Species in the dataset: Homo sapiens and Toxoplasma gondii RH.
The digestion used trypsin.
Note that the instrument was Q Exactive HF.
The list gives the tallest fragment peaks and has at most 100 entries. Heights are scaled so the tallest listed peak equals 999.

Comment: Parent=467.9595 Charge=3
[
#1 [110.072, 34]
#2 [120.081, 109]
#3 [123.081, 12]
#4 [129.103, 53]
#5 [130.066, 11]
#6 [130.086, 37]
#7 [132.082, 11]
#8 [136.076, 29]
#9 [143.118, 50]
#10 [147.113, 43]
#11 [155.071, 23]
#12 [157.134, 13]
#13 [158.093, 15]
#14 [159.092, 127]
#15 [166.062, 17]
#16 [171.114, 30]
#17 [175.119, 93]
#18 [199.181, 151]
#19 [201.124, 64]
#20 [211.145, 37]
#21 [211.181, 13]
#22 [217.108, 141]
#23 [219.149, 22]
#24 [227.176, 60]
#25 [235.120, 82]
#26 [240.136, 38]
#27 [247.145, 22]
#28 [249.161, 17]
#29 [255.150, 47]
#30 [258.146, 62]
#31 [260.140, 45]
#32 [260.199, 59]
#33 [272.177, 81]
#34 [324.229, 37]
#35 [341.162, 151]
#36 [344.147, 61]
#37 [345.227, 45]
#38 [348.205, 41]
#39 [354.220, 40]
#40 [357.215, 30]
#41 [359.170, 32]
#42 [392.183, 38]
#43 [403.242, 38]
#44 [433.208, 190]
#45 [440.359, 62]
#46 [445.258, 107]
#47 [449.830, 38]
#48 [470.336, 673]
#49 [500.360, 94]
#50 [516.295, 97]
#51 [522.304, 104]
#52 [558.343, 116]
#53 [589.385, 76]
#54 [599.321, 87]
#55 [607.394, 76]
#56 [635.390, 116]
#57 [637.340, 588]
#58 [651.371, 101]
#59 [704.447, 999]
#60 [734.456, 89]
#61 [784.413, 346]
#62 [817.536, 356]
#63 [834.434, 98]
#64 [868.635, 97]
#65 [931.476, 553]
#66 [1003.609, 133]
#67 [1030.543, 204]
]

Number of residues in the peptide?
Residues: 12.

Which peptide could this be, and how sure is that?
LLATWIPHPLLK (secure, 99%)

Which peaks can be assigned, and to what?
m/z 110.072: imm. H
m/z 129.103: y1-H2O+
m/z 130.086: y1-NH3+
m/z 147.113: y1+
m/z 159.092: imm. W
m/z 199.181: a2+
m/z 227.176: b2+
m/z 260.199: y2+
m/z 324.229: internal PLL
m/z 341.162: internal ATW-H2O
m/z 348.205: internal IPH
m/z 359.170: internal ATW
m/z 445.258: internal IPHP
m/z 470.336: y4+
m/z 558.343: internal PHPLL
m/z 607.394: y5+
m/z 704.447: y6+
m/z 817.536: y7+
m/z 1003.609: y8+
Apparently also in the isolation window: LSGLVFFPHLDR (3+), giving y1+ 175.119, b2+ 201.124, b3+ 258.146, y5+ 637.340, y6+ 784.413, y7+ 931.476, y8+ 1030.543